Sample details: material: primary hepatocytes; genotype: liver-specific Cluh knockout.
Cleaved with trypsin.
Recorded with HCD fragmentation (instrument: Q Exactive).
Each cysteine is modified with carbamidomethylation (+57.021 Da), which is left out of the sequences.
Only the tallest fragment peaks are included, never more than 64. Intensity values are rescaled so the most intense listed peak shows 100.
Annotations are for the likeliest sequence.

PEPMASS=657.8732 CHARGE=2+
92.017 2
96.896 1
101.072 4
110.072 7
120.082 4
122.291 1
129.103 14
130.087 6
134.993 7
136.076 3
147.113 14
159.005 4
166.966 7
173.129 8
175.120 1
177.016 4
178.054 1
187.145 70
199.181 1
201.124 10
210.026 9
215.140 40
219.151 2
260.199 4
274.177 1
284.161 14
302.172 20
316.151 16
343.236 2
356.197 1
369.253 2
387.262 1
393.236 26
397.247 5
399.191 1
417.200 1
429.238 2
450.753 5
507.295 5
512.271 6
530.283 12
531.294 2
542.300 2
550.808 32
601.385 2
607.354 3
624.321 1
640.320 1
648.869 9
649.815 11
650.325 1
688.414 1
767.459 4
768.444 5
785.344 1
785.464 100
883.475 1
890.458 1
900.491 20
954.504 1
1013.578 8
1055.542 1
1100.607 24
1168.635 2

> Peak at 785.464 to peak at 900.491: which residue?
A difference of 115.027 is observed; it matches aspartate (D), residue mass 115.027.

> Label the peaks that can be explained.
785.464 [y(7)], 187.145 [a(2)], 215.140 [b(2)], 550.808 [y(10)²⁺], 393.236 [y(7)²⁺], 1100.607 [y(10)], 302.172 [b(3)], 900.491 [y(8)], 316.151 [int SLD], 147.113 [y(1)], 129.103 [y(1)-H2O], 284.161 [b(3)-H2O], 530.283 [b(5)], 201.124 [int LS], 648.869 [precursor-H2O²⁺], 173.129 [int LS-CO], 1013.578 [y(9)], 512.271 [b(5)-H2O], 130.087 [y(1)-NH3], 397.247 [b(4)-H2O], 507.295 [y(9)²⁺], 768.444 [y(7)-NH3], 450.753 [y(8)²⁺], 101.072 [imm(Q)], 260.199 [y(2)], 767.459 [y(7)-H2O], 607.354 [y(11)²⁺], 1168.635 [b(11)], 601.385 [y(5)], 429.238 [int LSLD], 542.300 [y(10)-NH3²⁺], 688.414 [y(6)], 1055.542 [b(10)], 274.177 [a(3)]

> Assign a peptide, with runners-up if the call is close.
TLSLDPSGRQLK
ID confidence: 99%

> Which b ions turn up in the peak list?
b2, b3, b5, b10 and b11.